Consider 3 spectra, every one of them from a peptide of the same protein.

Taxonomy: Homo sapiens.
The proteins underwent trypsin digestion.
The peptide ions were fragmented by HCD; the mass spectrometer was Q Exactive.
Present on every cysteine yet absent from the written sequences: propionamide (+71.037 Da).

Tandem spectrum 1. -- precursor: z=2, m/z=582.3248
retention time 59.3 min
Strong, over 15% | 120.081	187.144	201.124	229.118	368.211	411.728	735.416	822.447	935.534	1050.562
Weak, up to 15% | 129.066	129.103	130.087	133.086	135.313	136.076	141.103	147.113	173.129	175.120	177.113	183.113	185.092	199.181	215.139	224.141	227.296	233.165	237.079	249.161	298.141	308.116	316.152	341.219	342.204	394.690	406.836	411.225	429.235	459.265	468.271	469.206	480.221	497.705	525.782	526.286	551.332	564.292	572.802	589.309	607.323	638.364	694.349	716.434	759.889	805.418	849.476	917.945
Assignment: IDISPSTFRK 99%
Annotation:
735.42 → y6
822.45 → y7
229.12 → b2
368.21 → y6^2+
201.12 → a2
935.53 → y8
1050.56 → y9
120.08 → immonium F
411.73 → y7^2+
468.27 → y8^2+
342.20 → b3
316.15 → internal DIS
129.10 → y1-H2O
638.36 → y5
147.11 → y1
298.14 → internal DIS-H2O
429.24 → b4
459.27 → y8-H2O^2+
526.29 → b5
185.09 → internal SP
525.78 → y9^2+
130.09 → y1-NH3
411.23 → b4-H2O
805.42 → y7-NH3
589.31 → internal PSTFR
551.33 → y4

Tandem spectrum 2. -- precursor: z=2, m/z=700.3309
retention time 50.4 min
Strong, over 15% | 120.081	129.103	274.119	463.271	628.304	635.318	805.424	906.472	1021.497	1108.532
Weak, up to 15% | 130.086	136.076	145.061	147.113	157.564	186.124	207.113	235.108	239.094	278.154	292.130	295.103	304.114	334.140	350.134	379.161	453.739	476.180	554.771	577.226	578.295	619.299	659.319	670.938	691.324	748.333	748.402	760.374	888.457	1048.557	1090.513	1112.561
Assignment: GSFSDTGLGDGKMK 99%
Annotation:
120.08 → immonium F
805.42 → y8
129.10 → y1-H2O
906.47 → y9
635.32 → y6
1108.53 → y11
1021.50 → y10
463.27 → y4
274.12 → b3-H2O
628.30 → y12^2+
748.40 → y7
147.11 → y1
278.15 → y2
235.11 → internal SF
186.12 → internal GK
554.77 → y11^2+
145.06 → b2
578.30 → y5
207.11 → internal SF-CO
292.13 → b3
453.74 → y9^2+
476.18 → b5-H2O
619.30 → y12-H2O^2+
691.32 → precursor-H2O^2+
130.09 → y1-NH3
379.16 → b4
350.13 → internal FSD
577.23 → b6-H2O
888.46 → y9-H2O
1090.51 → y11-H2O
304.11 → internal SDT

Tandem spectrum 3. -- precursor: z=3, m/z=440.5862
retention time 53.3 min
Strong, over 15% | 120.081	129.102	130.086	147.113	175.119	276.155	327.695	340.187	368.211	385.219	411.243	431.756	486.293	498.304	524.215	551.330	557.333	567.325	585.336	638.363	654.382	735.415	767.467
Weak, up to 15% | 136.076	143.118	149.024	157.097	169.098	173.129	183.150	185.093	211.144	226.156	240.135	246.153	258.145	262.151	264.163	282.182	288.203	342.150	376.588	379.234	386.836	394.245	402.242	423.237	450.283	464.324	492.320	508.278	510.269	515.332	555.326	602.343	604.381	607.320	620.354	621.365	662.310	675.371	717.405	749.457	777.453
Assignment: RIDISPSTFRK 99%
Annotation:
385.22 → b3
498.30 → b4
129.10 → y1-H2O
585.34 → b5
735.42 → y6
638.36 → y5
368.21 → y6^2+
567.33 → b5-H2O
147.11 → y1
120.08 → immonium F
551.33 → y4
130.09 → y1-NH3
450.28 → y3
717.41 → y6-H2O
620.35 → y5-H2O

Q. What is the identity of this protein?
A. Thyroid hormone receptor-associated protein 3 (THRAP3, Q9Y2W1).

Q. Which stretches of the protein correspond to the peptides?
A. GSFSDTGLGDGKMK (376-389), RIDISPSTFRK (678-688), IDISPSTFRK (679-688).

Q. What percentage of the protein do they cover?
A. Coverage: 25 of 955 residues, 3%.